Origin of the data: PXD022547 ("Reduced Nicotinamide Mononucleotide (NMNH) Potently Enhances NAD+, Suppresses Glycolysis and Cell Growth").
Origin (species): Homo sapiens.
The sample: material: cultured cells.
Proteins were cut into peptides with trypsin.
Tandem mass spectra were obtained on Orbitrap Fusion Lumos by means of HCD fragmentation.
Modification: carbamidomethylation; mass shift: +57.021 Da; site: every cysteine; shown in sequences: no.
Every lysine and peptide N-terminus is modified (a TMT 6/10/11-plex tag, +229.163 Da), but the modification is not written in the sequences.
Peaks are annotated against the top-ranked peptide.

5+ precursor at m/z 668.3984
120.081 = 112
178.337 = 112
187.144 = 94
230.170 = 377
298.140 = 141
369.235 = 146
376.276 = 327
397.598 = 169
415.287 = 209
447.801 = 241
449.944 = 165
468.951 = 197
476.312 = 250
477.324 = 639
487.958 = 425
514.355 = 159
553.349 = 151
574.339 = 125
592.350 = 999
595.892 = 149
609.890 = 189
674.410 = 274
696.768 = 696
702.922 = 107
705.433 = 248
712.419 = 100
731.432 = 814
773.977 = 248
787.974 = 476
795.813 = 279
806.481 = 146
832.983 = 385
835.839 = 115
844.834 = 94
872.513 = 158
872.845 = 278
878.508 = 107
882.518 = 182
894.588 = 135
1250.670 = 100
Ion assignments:
376.276	y1 +K
477.324	y2 +T
592.350	y3 +D
705.433	y4 +I
806.481	y5 +T
832.983	y11 2+
882.518	y12 2+ +V
894.588	b4
447.801	b4 2+
476.312	b5 2+ +G
553.349	b7 2+ +PG
369.235	b7 3+
609.890	b8 2+ +L
674.410	b9 2+ +E
449.944	b9 3+
702.922	b10 2+ +G
468.951	b10 3+
731.432	b11 2+ +G
487.958	b11 3+
787.974	b12 2+ +L
696.768	b15 3+ +VGK
795.813	b18 3+ +PAE
844.834	b19 3+ +F
574.339	y3-H2O
298.140	PAE internal
415.287	GK internal
514.355	VGK internal
120.081	immonium F
230.170	intact tag
Proposed peptide: VKAHGPGLEGGLVGKPAEFTIDTK (prob. 99%)
Modified residues: only the fixed ones
Chemical formula: C141[13C]16H257N33[15N]4O41
Calculated monoisotopic mass: 3336.9581 Da
Precursor mass error: -0.7 ppm
Explained intensity: 84%
Bond coverage: 16 of 23
Species: Homo sapiens
Precursor neutral mass: 3336.956 Da
Order taken from the database: V1-H4, P6-G7, G14-K15, P16-E18